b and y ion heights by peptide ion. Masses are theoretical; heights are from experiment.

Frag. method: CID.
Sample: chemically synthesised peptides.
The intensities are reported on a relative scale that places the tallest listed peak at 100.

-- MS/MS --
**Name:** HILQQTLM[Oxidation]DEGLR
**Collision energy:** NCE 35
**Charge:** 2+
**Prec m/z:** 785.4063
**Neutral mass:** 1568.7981
        peak      Ion m/z      rel_int   annotation
---------------------------------------------------
           1      251.150           30           b2
           2      288.203            1           y2
           3      345.224           14           y3
           4      361.203            1         b6^2
           5      364.234            9           b3
           6      425.210            1         y7^2
           7      474.267           39           y4
           8      491.263            1         b8^2
           9      492.293           14           b4
          10      589.294           14           y5
          11      603.793            5        y10^2
          12      613.298            3        b10^2
          13      620.352           18           b5
          14      660.335            3        y11^2
          15      698.350            2        b12^2
          16      716.877            8        y12^2
          17      721.399           12           b6
          18      736.329           19           y6
          19      834.483           11           b7
          20      849.413           15           y7
          21      950.461           29           y8
          22      981.519            8           b8
          23     1078.520           26           y9
          24     1096.546           28           b9
          25     1206.578           28          y10
          26     1225.588           10          b10
          27     1282.610            2          b11
          28     1319.662          100          y11
          29     1395.694            7          b12
          30     1432.746            5          y12

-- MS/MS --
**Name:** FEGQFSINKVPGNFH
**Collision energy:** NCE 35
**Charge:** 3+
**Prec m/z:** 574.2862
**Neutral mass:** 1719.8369
        peak      Ion m/z      rel_int   annotation
---------------------------------------------------
           1      209.098            1         y3^2
           2      277.118           18           b2
           3      286.135           20         y5^2
           4      303.145            4           y2
           5      334.140            2           b3
           6      335.669            1         y6^2
           7      417.188           11           y3
           8      456.738            2         y8^2
           9      462.198            7           b4
          10      474.210            6           y4
          11      513.280            4         y9^2
          12      526.264           12         b9^2
          13      556.796           14        y10^2
          14      571.262            1           y5
          15      609.267            6           b5
          16      624.325            2        b11^2
          17      630.330           12        y11^2
          18      670.331            4           y6
          19      694.359            4        y12^2
          20      696.299            3           b6
          21      722.870          100        y13^2
          22      783.391            5        b14^2
          23      787.392           18        y14^2
          24      798.426            1           y7
          25      809.383            3           b7
          26      912.469            2           y8
          27      923.426            3           b8
          28     1025.553            1           y9
          29     1051.521            5           b9
          30     1112.585            1          y10
          31     1150.589            6          b10
          32     1259.653            1          y11
          33     1418.706            1          b13

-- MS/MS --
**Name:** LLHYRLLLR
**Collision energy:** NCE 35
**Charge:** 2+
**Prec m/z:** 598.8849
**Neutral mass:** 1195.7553
        peak      Ion m/z      rel_int   annotation
---------------------------------------------------
           1      175.119           20           y1
           2      227.175           15           b2
           3      288.203           40           y2
           4      342.203           12         b5^2
           5      364.234           35           b3
           6      398.745           22         b6^2
           7      401.287           16           y3
           8      417.271           14         y6^2
           9      455.287           45         b7^2
          10      511.829           30         b8^2
          11      514.371           43           y4
          12      527.298           15           b4
          13      542.343           96         y8^2
          14      670.472           10           y5
          15      683.399           31           b5
          16      796.483           23           b6
          17      833.536           23           y6
          18      909.567           42           b7
          19      970.594           14           y7
          20     1022.651          100           b8

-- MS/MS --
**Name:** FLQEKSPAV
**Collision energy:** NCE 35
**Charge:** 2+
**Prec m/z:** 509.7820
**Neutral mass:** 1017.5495
        peak      Ion m/z      rel_int   annotation
---------------------------------------------------
           1      189.123            2           y2
           2      251.155            1         y5^2
           3      261.160           43           b2
           4      286.176           13           y3
           5      367.198            1         b6^2
           6      373.208            9           y4
           7      379.706           96         y7^2
           8      389.218           27           b3
           9      415.724            6         b7^2
          10      436.248           14         y8^2
          11      451.243           31         b8^2
          12      501.303           53           y5
          13      518.261            7           b4
          14      630.346           63           y6
          15      646.356            8           b5
          16      733.388           15           b6
          17      758.404          100           y7
          18      830.441            2           b7
          19      871.488            2           y8
          20      901.478           20           b8

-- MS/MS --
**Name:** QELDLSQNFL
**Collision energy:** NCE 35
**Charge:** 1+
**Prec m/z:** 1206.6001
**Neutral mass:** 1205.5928
        peak      Ion m/z      rel_int   annotation
---------------------------------------------------
           1      371.193            1           b3
           2      393.213            3           y3
           3      486.219            9           b4
           4      521.272           18           y4
           5      599.304           14           b5
           6      608.304           36           y5
           7      686.336           13           b6
           8      721.388           25           y6
           9      814.394           21           b7
          10      836.415           17           y7
          11      928.437           40           b8
          12      949.499           29           y8
          13     1075.505          100           b9
          14     1078.542            3           y9

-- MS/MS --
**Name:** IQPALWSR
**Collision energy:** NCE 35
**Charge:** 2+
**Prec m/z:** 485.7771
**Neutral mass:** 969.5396
        peak      Ion m/z      rel_int   annotation
---------------------------------------------------
           1      175.119            1           y1
           2      242.150           35           b2
           3      262.151            1           y2
           4      281.161            1         y4^2
           5      339.203            1           b3
           6      365.206            6         y6^2
           7      410.240            1           b4
           8      429.235            1         y7^2
           9      448.230            2           y3
          10      523.324            1           b5
          11      561.314            1           y4
          12      632.352            1           y5
          13      709.403            1           b6
          14      729.404          100           y6
          15      796.435            1           b7
          16      857.463            1           y7